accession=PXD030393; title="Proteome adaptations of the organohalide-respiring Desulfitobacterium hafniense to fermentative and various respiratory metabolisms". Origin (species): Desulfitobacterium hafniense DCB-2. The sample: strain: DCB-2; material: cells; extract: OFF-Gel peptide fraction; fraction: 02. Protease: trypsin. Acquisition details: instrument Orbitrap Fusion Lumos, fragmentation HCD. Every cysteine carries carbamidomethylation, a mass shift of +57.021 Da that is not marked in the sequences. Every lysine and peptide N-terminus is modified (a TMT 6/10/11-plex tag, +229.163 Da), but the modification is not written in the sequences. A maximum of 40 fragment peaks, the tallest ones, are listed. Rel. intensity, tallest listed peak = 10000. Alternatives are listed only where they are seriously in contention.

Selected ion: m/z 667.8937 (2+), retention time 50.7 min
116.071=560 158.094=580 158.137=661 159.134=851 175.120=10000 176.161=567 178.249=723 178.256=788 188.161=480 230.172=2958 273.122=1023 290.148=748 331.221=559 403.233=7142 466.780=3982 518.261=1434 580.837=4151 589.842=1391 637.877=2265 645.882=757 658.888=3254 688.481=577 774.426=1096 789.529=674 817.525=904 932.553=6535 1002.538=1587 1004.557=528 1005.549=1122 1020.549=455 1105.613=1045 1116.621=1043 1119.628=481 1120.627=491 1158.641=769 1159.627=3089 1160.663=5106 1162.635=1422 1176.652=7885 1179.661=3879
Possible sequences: {"TKEDIDR": "99%"}
PTMs: only the fixed ones
Theoretical neutral mass: 1333.7607 Da
Matched intensity: 60%
Backbone bonds with an ion: 6 of 6
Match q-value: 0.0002
Protein match: Probable glycine dehydrogenase (decarboxylating) subunit 1 (gcvPA, B8FT31)
Location: 431-437
Species: Desulfitobacterium hafniense
Neutral mass: 1333.773 Da
Order taken from the database: none
Interpreted peaks: 158.09 [y1-NH3], 175.12 [y1], 230.17 [whole tag], 273.12 [y2-NH3], 290.15 [y2], 331.22 [b1], 403.23 [y3], 466.78 [b4^2+], 518.26 [y4], 580.84 [b6^2+], 658.89 [parent-H2O^2+], 688.48 [b2], 789.53 [a3], 817.53 [b3], 932.55 [b4], 1004.56 [y6], 1160.66 [b6]